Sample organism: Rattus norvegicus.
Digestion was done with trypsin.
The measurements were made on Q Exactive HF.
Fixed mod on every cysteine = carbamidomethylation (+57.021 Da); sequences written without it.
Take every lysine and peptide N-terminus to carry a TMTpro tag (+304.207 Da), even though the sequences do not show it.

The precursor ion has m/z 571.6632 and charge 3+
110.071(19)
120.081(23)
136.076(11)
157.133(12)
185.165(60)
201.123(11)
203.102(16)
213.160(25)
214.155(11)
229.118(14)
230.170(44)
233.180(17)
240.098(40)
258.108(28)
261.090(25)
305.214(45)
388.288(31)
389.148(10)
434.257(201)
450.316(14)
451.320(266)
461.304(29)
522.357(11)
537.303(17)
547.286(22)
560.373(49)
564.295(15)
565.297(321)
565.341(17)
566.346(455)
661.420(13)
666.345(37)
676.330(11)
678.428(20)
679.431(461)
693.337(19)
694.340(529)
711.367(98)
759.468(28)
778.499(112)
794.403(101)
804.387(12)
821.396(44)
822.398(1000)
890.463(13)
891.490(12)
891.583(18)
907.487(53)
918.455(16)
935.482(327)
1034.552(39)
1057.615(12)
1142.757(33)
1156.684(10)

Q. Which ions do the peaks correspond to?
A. y1 at 451.320, y2 at 566.346, y3 at 679.431, y4 at 778.499, y5 at 891.583, b1 at 434.257, b2 at 565.297, b3 at 694.340, b4 at 822.398, b5 at 935.482, b6 at 1034.552, y3-H2O at 661.420, b2-H2O at 547.286, b3-H2O at 676.330, b4-H2O at 804.387, b5-NH3 at 918.455, a2 at 537.303, a3 at 666.345, a4 at 794.403, a5 at 907.487, internal LV-CO at 185.165, internal LD-CO at 201.123, internal LV at 213.160, internal LD at 229.118, internal EQ-H2O at 240.098, internal EQ at 258.108, internal ME at 261.090, internal MEQ at 389.148, whole tag at 305.214

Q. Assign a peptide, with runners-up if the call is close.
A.
1. EMEQLVLDK	99%

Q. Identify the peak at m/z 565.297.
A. m/z 565.297: b2, the first 2 residues (EM), charge 1+.

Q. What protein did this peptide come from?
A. Synapse-associated protein 1 (Syap1, A6K2N4), residues 302 to 310.

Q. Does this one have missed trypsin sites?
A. No, none.